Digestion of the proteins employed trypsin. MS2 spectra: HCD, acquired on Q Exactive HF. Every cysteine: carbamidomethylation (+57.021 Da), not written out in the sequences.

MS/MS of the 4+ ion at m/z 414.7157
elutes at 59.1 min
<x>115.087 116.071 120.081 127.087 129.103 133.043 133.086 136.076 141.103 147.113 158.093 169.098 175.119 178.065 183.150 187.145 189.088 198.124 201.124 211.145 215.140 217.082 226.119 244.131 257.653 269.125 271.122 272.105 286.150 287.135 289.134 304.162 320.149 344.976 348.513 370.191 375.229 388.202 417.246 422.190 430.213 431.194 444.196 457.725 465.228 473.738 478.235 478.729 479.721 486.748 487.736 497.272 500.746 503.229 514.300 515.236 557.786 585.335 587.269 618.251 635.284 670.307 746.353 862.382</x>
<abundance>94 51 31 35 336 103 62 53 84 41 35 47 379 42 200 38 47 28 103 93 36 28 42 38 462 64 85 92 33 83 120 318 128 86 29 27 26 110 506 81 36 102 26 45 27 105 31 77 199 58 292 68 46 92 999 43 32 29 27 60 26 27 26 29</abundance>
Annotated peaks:
| m/z | ion |
|---|---|
| 514.300 | y4 |
| 417.246 | y3 |
| 257.653 | y4²⁺ |
| 175.119 | y1 |
| 304.162 | y2 |
| 487.736 | b8²⁺ |
| 183.150 | internal LP-CO |
| 289.134 | b2 |
| 388.202 | b3 |
| 133.043 | a1 |
| 431.194 | b7²⁺ |
| 211.145 | internal LP |
| 272.105 | b2-NH3 |
| 503.229 | b4 |
| 271.122 | b2-H2O |
| 141.103 | internal PA-CO |
| 287.135 | y2-NH3 |
| 422.190 | b7-H2O²⁺ |
| 478.729 | b8-H2O²⁺ |
| 497.272 | y4-NH3 |
| 618.251 | b5 |
| 169.098 | internal PA |
| 244.131 | internal N(deam)K |
| 158.093 | y1-NH3 |
| 286.150 | y2-H2O |
| 585.335 | y5 |
| 370.191 | b3-H2O |
| 746.353 | b6 |
Rank 1: CKVN(deam)N(deam)KDLPAPIER
How sure: high, 98%
Modified residues: deamidation on N4 and deamidation on N5; Share of listed intensity explained: 68%; Cleavages seen: 12 of 13; Precursor neutral mass: 1654.834 Da; Order not fixed by the main ion series: C1-K2